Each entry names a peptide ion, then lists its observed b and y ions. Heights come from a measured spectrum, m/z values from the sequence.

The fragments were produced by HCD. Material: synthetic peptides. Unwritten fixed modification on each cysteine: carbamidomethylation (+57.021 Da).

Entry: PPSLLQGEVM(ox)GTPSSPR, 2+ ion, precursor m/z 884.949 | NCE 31
175.119 7.0 <y1+>
195.113 5.0 <b2+>
272.172 32.0 <y2+>
282.145 36.0 <b3+>
359.204 7.0 <y3+>
395.229 57.0 <b4+>
508.313 64.0 <b5+>
543.289 100.0 <y5+>
636.372 39.0 <b6+>
693.393 5.0 <b7+>
701.358 39.0 <y7+>
822.436 31.0 <b8+>
836.422 50.0 <y16++>
848.393 24.0 <y8+>
921.504 27.0 <b9+>
947.461 31.0 <y9+>
1076.504 15.0 <y10+>
1133.526 67.0 <y11+>
1226.609 6.0 <b12+>
1261.584 45.0 <y12+>
1374.668 29.0 <y13+>

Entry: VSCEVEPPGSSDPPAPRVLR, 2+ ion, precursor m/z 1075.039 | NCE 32
175.119 2.9 <y1+>
476.181 4.3 <b4+>
575.249 2.9 <b5+>
704.292 4.3 <b6+>
723.397 18.6 <y14++>
801.345 1.4 <b7+>
905.568 100.0 <y8+>
1244.510 8.6 <b12+>

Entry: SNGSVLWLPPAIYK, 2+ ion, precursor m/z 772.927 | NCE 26
147.113 1.0 <y1+>
202.082 3.0 <b2+>
259.104 4.0 <b3+>
310.176 6.0 <y2+>
346.136 4.0 <b4+>
423.260 2.0 <y3+>
445.204 5.0 <b5+>
558.288 7.0 <b6+>
591.350 3.0 <y5+>
688.403 100.0 <y6+>
744.367 6.0 <b7+>
801.487 37.0 <y7+>
857.452 9.0 <b8+>
987.566 40.0 <y8+>
1100.650 29.0 <y9+>
1199.719 5.0 <y10+>
1286.751 1.0 <y11+>
1343.772 2.0 <y12+>

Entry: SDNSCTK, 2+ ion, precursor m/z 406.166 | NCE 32
147.113 27.4 <y1+>
203.066 50.0 <b2+>
248.160 46.4 <y2+>
317.109 9.5 <b3+>
404.141 2.4 <b4+>
408.191 41.7 <y3+>
495.223 64.3 <y4+>
609.266 100.0 <y5+>
724.293 34.5 <y6+>

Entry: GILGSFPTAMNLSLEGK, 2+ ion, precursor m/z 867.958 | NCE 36
147.113 9.0 <y1+>
171.113 60.0 <b2+>
204.134 34.0 <y2+>
284.197 14.0 <b3+>
333.177 23.0 <y3+>
341.218 12.0 <b4+>
428.250 8.0 <b5+>
446.261 19.0 <y4+>
533.293 61.0 <y5+>
580.803 21.0 <y11++>
646.377 30.0 <y6+>
654.337 4.0 <y12++>
760.420 38.0 <y7+>
891.460 33.0 <y8+>
962.498 32.0 <y9+>
1063.545 23.0 <y10+>
1160.598 100.0 <y11+>
1307.666 8.0 <y12+>
1394.698 3.0 <y13+>
1451.720 3.0 <y14+>

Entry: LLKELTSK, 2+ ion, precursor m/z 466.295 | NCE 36
147.113 27.0 <y1+>
227.175 9.0 <b2+>
234.145 36.0 <y2+>
335.193 45.0 <y3+>
353.211 25.0 <y6++>
409.753 13.0 <y7++>
448.277 37.0 <y4+>
484.313 9.0 <b4+>
577.319 70.0 <y5+>
705.414 100.0 <y6+>
818.498 30.0 <y7+>